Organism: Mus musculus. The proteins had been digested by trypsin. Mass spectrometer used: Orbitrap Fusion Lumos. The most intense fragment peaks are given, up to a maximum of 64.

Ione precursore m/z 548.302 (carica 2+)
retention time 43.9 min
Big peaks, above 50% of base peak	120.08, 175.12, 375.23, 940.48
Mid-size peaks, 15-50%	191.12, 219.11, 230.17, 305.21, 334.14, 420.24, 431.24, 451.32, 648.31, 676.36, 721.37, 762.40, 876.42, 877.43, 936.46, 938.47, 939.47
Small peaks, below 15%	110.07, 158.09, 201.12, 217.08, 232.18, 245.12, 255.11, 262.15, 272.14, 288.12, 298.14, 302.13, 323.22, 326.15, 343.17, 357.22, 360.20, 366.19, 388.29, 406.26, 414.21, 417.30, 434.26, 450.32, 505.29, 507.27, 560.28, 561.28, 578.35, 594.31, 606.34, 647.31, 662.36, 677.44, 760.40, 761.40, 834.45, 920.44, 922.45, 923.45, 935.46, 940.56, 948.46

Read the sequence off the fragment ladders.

Precursor record: m/z 548.302 | charge 2+ | neutral mass 1094.589 Da.

Here is the y series, read from the C-terminus and starting from water plus a proton (19.018):
y1 175.12: +156.10 = R
y2 262.15: +87.03 = S
y3 375.23: +113.08 = L/I
y? 676.36: +301.13 = a gap, not read here
From the final y ion to the full peptide (MH+): 419.24 = D with the terminal +304.21

b series (read from the N-terminus; start 1.007, a proton):
b1 420.24: +419.23 = D with the terminal +304.21
b2 507.27: +87.03 = S
b3 606.34: +99.07 = V
b4 721.37: +115.03 = D
b5 834.45: +113.08 = L/I
End of the b ladder to MH+ - H2O: 243.14 = a gap that may be R + S (this step gives no order)

For the matched peptide, [+304.2071]-DSVDLSR, the calculated mass is 1094.589 Da. Telling L from I takes more than these masses.

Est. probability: 98%
Peak identities:
158.09: y1-17
175.12: y1
245.12: y2-17
262.15: y2
302.13: internal-SVD
305.21: tag ion
357.22: y3-18
375.23: y3
420.24: b1
507.27: b2
578.35: a3
606.34: b3
676.36: y6
721.37: b4
834.45: b5